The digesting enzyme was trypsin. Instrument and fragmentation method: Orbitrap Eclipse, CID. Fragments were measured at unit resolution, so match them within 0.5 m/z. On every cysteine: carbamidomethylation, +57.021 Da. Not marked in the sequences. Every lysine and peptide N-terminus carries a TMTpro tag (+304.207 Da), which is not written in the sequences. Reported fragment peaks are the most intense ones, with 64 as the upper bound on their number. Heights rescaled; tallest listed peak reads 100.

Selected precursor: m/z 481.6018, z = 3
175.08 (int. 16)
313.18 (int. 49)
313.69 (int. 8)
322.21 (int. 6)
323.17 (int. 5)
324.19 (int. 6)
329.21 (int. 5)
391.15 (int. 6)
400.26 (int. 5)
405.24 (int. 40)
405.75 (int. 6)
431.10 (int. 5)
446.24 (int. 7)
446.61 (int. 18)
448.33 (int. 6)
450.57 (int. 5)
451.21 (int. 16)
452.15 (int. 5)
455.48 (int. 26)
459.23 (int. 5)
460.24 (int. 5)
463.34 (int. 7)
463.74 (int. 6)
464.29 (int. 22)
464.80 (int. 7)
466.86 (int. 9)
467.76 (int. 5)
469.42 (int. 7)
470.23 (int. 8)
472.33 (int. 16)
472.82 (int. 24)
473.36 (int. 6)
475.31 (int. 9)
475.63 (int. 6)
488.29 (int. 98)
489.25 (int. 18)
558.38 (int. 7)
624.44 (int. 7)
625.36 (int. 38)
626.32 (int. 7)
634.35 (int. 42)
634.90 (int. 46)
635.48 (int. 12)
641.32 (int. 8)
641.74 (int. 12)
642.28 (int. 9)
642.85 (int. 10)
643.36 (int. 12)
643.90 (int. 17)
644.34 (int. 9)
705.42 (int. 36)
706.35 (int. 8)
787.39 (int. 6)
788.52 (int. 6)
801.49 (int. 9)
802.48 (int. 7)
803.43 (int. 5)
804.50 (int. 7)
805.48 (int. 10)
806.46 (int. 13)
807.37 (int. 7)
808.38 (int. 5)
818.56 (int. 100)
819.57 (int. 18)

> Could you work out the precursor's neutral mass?
The neutral mass is 1441.784 Da, from (m/z − 1.00728) × 3.

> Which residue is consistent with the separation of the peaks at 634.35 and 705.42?
The step is 71.07; alanine (A) has residue mass 71.04 and matches it.

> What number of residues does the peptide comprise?
The peptide is 10 residues long.

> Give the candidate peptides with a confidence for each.
1) LTDAIHPTDR, probability 99%

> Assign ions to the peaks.
y(1)+ = 175.08, y(5)++ = 313.18, y(3)+ = 391.15, y(7)++ = 405.24, y(4)-H2O+ = 470.23, y(4)+ = 488.29, y(4)+ 13C = 489.25, y(5)+ = 625.36, y(5)+ 13C = 626.32, b(3)+ = 634.35, b(9)++ = 634.90, b(4)+ = 705.42, b(4)+ 13C = 706.35, b(5)+ = 818.56, b(5)+ 13C = 819.57

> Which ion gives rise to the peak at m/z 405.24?
The identity of the m/z 405.24 peak is y(7)++: the last 7 residues (AIHPTDR), charge 2+.

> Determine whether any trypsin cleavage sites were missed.
Zero.

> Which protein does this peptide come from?
Acetyltransferase (KY5_5381, A0A291QFA8), residues 108 to 117.